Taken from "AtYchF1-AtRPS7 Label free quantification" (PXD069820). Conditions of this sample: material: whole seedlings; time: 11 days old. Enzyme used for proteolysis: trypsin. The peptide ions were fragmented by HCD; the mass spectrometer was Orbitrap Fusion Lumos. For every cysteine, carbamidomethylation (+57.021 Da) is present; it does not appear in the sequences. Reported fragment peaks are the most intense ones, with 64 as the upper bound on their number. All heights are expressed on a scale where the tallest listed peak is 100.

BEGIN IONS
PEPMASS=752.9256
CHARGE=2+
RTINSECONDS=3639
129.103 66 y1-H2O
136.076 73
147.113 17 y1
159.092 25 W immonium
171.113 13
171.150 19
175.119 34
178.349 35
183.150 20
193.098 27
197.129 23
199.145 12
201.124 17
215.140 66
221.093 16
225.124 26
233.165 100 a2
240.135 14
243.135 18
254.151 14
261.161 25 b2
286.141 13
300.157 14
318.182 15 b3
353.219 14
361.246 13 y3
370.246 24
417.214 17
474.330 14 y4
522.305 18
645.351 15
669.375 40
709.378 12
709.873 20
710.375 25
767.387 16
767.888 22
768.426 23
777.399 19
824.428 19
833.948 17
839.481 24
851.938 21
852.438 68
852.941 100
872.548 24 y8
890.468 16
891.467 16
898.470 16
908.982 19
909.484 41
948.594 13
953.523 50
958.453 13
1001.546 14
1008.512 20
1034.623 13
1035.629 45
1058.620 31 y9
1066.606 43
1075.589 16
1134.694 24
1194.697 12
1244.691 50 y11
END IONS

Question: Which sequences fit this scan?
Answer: {"FIGEWGDIIITLK": "confident, 99%"}

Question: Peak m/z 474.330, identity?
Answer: m/z 474.330: y4, the last 4 residues (ITLK), charge 1+.

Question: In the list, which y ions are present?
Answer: y1, y3, y4, y8, y9 and y11.